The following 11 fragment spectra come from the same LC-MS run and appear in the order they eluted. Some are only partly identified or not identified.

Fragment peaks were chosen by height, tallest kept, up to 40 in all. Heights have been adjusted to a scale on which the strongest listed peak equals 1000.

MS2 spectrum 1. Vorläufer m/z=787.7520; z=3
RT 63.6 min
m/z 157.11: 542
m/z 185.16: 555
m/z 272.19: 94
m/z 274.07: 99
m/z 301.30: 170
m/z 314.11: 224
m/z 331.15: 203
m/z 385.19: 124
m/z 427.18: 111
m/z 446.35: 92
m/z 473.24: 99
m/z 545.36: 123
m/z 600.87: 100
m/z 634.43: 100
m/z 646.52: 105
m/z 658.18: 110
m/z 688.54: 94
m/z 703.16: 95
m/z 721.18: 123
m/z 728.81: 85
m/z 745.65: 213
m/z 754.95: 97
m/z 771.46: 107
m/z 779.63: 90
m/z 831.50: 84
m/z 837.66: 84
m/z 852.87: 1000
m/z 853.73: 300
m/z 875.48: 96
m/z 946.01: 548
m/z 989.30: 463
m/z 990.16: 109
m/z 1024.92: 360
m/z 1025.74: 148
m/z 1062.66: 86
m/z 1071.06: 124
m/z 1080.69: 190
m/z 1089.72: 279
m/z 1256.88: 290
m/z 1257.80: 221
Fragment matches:
- 274.07: y2 +VR
- 331.15: y3 +G
- 446.35: y4 +N(+0.98)
- 545.36: y5 +V
- 646.52: y6 +T
- 1256.88: y12
- 852.87: y17^2+
- 946.01: y19^2+ +GE
- 989.30: y20^2+ +S
- 1024.92: y21^2+ +A
- 185.16: b2 +AL
- 314.11: b3 +E
- 385.19: b4 +A
- 688.54: y13-H2O^2+
- 157.11: a2 or y1-H2O
- 658.18: b7 or b14^2+
- 745.65: y7 or y15-H2O^2+
- 1257.80: y12 iso1
Peptide call: ALEASGEPVGGHPITSLVTVN(+0.98)GVR [98%]
Share of listed intensity explained: 66%
Order not fixed by the main ion series: A1-L2, G6-E7, P8-H12, P13-V18, V23-R24

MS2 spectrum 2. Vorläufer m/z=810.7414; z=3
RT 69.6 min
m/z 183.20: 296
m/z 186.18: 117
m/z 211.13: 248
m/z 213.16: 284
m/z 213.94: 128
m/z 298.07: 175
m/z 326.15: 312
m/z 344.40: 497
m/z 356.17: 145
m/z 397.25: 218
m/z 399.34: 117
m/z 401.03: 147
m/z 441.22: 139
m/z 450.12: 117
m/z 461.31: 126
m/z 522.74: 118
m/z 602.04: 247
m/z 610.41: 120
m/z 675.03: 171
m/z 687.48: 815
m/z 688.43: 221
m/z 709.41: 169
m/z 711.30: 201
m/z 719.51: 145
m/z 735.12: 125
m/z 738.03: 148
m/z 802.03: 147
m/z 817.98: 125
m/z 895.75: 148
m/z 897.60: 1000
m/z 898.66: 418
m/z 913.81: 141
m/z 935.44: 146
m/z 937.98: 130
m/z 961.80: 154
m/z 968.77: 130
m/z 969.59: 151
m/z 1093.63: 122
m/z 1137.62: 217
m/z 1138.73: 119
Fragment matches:
- 461.31: y4
- 687.48: y6 +PE
- 344.40: y6^2+
- 897.60: y8 +PL
- 968.77: y9 +A
- 711.30: b7
- 1137.62: b11
- 356.17: b7^2+ or y3-H2O
- 401.03: y7^2+ or b4
- 688.43: y6 iso1
- 898.66: y8 iso1
- 1138.73: b11 iso1
Peptide call: (+43.01)-GANDPGRPDITPDIAPLPESAQR [35%]

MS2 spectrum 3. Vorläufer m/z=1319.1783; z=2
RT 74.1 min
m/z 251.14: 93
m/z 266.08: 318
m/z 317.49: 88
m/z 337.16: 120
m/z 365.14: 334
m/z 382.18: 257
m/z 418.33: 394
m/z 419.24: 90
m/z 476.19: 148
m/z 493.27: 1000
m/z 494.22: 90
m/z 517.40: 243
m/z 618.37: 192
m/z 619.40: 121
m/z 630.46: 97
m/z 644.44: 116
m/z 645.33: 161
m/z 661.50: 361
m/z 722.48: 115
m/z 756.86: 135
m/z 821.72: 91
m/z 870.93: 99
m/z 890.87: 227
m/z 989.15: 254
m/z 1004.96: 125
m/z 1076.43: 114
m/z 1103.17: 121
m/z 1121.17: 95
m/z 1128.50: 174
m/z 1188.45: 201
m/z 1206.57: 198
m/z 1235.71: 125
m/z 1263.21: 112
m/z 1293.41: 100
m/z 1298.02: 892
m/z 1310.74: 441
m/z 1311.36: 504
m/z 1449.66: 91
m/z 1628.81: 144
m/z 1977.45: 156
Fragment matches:
- 317.49: y3 +GIK
- 418.33: y4 +T
- 517.40: y5 +V
- 630.46: y6 +L
- 1188.45: y11
- 989.15: y18^2+
- 365.14: b3 +(+43.01)-AIH
- 493.27: b4 +Q
- 661.50: b6 +PA
- 1449.66: b13
- 476.19: b4-NH3
- 644.44: b6-NH3
- 337.16: a3
- 1206.57: a11
- 419.24: y4 iso1
- 494.22: b4 iso1
Peptide call: (+43.01)-AIHQPAPPYTDQSTESQILVTGIK [35%]

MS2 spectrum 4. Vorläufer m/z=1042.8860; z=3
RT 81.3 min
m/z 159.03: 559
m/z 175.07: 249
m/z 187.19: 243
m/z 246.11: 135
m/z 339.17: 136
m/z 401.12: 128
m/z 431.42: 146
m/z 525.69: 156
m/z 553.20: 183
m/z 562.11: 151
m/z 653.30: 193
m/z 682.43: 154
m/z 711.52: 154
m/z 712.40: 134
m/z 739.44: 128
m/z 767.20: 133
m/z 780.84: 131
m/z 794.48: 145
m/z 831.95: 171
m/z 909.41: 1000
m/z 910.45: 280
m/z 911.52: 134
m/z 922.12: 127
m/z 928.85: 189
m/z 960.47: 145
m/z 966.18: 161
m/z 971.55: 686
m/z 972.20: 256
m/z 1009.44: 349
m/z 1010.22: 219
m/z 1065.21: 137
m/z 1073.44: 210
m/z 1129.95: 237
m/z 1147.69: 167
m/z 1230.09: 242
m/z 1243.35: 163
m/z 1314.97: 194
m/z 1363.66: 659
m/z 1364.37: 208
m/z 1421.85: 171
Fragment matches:
- 175.07: y1 +R
- 553.20: y4 +LKH
- 682.43: y5 +E
- 1421.85: y12
- 960.47: y16^2+
- 1009.44: y17^2+ +P
- 1073.44: y18^2+ +Q
- 1129.95: y19^2+ +I
- 1230.09: y21^2+ +AE
- 1314.97: y23^2+ +GL
- 1363.66: y24^2+ +P
- 909.41: y24^3+
- 971.55: y25^3+ +W
- 401.12: b3 +TLW
- 739.44: b7
- 966.18: b17^2+
- 187.19: a2
- 711.52: y12^2+ or a7
- 159.03: imm W
Peptide call: TLWPGLAEIQPNRLDPEGIDIDELKHR via the M+1 peak [85%]; or TLWPGLAEIQPN(+0.98)RLDPEGIDIDELKHR [10%]
Share of listed intensity explained: 62%
Order not fixed by the main ion series: T1-L2, G5-L6, N12-D15, P16-E17, G18-D22, L24-H26

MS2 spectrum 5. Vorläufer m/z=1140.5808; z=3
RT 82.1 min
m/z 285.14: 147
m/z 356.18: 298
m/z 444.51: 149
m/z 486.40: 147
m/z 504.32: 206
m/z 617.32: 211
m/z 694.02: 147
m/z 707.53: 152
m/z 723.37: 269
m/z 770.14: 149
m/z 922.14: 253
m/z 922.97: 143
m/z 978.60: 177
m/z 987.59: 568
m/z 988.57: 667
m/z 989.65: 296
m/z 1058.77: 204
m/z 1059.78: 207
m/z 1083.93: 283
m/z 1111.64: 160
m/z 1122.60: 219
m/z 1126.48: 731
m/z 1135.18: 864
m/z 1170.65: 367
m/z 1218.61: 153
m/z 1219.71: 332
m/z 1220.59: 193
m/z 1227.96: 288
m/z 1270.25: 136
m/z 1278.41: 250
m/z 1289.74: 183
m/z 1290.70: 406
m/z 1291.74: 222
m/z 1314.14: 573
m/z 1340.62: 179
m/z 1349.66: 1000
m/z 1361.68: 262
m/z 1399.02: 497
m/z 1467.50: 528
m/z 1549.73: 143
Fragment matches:
- 444.51: y7^2+
- 707.53: y12^2+
- 922.14: y17^2+
- 1170.65: y22^2+
- 1227.96: y23^2+ +N
- 1278.41: y24^2+ +T
- 1314.14: y25^2+ +A
- 1399.02: y27^2+ +VA
- 1467.50: y28^2+ +H
- 978.60: y28^3+
- 1083.93: y31^3+ +IAM
- 285.14: b2 +(+43.01)-QI
- 356.18: b3 +A
- 723.37: b6 +MHV
- 1349.66: b13
- 1218.61: y23-H2O^2+
- 1549.73: a15
Peptide call: (+43.01)-QIAMHVAATNPTALDASGVDQAVVERESNILR [35%]

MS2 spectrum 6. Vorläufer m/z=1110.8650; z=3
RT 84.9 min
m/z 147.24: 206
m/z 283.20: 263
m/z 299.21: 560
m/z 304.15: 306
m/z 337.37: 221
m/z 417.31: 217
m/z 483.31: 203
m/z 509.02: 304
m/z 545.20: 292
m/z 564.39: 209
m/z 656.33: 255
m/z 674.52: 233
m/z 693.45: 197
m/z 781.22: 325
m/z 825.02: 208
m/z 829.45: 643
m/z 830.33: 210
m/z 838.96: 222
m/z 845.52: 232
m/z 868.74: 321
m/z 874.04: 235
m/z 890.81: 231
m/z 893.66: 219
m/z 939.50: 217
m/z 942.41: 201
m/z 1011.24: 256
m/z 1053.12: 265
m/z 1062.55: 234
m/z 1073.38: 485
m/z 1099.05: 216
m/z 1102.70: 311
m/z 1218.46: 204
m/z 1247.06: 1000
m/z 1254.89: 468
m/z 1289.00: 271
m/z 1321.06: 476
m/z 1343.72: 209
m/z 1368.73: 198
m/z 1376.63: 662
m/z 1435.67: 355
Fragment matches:
- 147.24: y1 +K
- 829.45: y7
- 1376.63: y12
- 838.96: y15^2+ +DGK
- 1218.46: y23^2+
- 1247.06: y24^2+ +G
- 1011.24: y28^3+
- 299.21: b3 +LAN
- 1053.12: y19-H2O^2+
- 1102.70: y20-H2O^2+
- 545.20: b5-H2O
- 1435.67: b14-H2O
- 830.33: y7 iso1
Peptide call: LANYTQM(+15.99)GGGVVVFSLDGKGPYDDPNVGEWK via the M+1 peak [60%]

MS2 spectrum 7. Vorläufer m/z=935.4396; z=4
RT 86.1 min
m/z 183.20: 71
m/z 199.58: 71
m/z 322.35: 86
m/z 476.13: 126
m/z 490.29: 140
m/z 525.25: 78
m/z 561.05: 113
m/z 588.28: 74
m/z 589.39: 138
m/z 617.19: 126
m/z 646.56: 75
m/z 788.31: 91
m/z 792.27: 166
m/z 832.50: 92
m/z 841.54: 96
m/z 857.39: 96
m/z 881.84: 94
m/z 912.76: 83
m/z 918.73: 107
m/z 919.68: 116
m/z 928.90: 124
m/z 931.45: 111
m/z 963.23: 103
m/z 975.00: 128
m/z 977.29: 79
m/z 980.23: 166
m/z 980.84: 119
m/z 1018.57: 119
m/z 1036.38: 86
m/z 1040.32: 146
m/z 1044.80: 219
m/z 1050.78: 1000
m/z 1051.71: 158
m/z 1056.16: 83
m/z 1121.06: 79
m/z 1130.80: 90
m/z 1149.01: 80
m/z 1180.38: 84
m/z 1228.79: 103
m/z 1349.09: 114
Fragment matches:
- 322.35: y2 +FR
- 792.27: y13^2+
- 841.54: y14^2+ +V
- 963.23: y16^2+ +DK
- 1056.16: y17^2+ +W
- 1149.01: y18^2+ +W
- 1349.09: y23^2+
- 918.73: y24^3+ +G
- 980.84: y26^3+ +EG
- 1018.57: y27^3+ +I
- 1050.78: y28^3+ +P
- 490.29: b4
- 589.39: b5 +V
Peptide call: LNDM(+15.99)VPIEGGPGSSAWWDKVPSKFDNWGEAEFR via the M+1 peak [90%]
Share of listed intensity explained: 45%
Order not fixed by the main ion series: L1-M4, E8-G9, P11-A15, D18-K19, P21-E31, F32-R33

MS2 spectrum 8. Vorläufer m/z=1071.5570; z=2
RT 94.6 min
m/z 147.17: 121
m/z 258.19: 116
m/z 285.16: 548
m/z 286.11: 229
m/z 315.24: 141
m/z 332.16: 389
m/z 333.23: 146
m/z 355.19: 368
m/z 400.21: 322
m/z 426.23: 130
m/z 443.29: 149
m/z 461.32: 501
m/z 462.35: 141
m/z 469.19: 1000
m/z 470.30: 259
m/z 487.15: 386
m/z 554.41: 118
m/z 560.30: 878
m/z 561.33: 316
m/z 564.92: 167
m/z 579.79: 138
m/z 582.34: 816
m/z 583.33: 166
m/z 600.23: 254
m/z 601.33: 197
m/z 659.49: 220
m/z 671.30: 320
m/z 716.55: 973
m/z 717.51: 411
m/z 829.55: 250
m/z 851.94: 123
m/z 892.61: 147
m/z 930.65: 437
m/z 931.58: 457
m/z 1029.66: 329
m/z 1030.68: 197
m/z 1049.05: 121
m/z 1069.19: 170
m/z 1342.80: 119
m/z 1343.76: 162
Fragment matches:
- 147.17: y1 +K
- 332.16: y3 +GQ
- 461.32: y4 +E
- 560.30: y5 +V
- 659.49: y6 +V
- 716.55: y7 +G
- 829.55: y8 +L
- 930.65: y9 +T
- 1029.66: y10 +V
- 579.79: y11^2+ +Q
- 1342.80: y13 +GQ
- 285.16: b3 +(+43.01)-AGL
- 400.21: b4 +D
- 487.15: b5 +S
- 600.23: b6 +L
- 671.30: b7 +A
- 258.19: y2-NH3
- 315.24: y3-NH3
- 443.29: y4-H2O
- 469.19: b5-H2O
- 582.34: b6-H2O
- 462.35: y4 iso1
- 470.30: b5-H2O iso1
- 561.33: y5 iso1
- 583.33: b6-H2O iso1
- 717.51: y7 iso1
- 1030.68: y10 iso1
Peptide call: (+43.01)-AGLDSLAEGQQVTLGVVEGQK [90%]
Share of listed intensity explained: 80%
Order not fixed by the main ion series: A1-L3, G9-Q10, G19-Q20

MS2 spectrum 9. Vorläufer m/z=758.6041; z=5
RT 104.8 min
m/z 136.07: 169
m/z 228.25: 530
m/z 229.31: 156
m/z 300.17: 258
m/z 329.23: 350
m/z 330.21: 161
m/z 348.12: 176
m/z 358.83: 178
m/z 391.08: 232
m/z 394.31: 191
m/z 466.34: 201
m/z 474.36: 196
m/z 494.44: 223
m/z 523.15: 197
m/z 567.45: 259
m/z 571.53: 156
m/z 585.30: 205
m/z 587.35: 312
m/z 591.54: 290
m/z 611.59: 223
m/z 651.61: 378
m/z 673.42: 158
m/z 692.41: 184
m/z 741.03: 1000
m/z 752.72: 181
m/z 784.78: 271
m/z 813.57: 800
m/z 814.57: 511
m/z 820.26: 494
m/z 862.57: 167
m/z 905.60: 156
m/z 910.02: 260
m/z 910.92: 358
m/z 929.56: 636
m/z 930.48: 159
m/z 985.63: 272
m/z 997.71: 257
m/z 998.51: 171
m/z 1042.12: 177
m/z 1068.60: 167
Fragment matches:
- 329.23: y3 +PGR
- 466.34: y4 +H
- 358.83: y6^2+ +HL
- 813.57: y7 +P
- 997.71: y9 +AL
- 1068.60: y10 +A
- 591.54: y11^2+ +L
- 692.41: y13^2+ +AM
- 741.03: y14^2+ +P
- 784.78: y15^2+ +S
- 820.26: y16^2+ +A
- 985.63: y19^2+ +LSM
- 1042.12: y20^2+ +I
- 228.25: b2 +LN
- 862.57: b7
- 910.02: b15^2+
- 136.07: imm Y
- 814.57: y7 iso1
Peptide call: LNYFKPVLEQPFDNILSMASPAMLAALPHLHPGR via the M+1 peak [90%]
Share of listed intensity explained: 55%
Order not fixed by the main ion series: L1-N2, Y3-V7, L8-N14, L16-M18, A22-M23, A26-L27, H29-L30, P32-R34

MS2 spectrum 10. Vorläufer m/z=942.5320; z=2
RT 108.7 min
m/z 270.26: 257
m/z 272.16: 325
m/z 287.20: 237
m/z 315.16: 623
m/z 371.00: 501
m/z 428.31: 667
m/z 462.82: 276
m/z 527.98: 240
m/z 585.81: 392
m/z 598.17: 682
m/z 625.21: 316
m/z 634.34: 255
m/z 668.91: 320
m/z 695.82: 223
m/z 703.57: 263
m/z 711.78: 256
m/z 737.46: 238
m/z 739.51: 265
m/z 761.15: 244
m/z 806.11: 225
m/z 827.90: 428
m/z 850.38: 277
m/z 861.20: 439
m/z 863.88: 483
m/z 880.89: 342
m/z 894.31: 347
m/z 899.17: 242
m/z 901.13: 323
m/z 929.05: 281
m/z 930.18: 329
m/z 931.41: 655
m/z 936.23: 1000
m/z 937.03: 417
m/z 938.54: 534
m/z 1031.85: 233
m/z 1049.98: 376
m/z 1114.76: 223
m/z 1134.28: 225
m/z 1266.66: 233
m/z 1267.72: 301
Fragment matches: -
Peptide call: unidentified

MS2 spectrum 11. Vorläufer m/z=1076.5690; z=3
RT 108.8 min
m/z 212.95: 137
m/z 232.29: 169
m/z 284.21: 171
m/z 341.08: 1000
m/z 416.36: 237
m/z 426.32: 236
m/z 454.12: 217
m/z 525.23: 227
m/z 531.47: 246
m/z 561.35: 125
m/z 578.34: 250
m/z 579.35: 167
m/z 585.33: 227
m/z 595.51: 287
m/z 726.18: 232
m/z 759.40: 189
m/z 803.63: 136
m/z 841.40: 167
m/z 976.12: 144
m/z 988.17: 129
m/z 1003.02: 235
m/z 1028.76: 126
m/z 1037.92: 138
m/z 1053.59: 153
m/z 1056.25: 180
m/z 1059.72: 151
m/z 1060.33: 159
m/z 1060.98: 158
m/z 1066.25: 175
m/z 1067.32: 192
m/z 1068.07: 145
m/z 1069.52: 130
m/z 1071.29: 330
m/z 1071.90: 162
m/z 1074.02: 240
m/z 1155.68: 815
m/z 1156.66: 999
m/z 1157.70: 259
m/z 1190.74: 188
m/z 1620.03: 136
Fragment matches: -
Peptide call: no reliable match

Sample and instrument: The biological source of the sample is Methylorubrum extorquens PA1. Conditions of this sample: strain: PA1; material: bacterial cells. The proteins underwent trypsin digestion. Spectra from Orbitrap Fusion, fragmentation method HCD. Fragment tolerance: 0.5 m/z.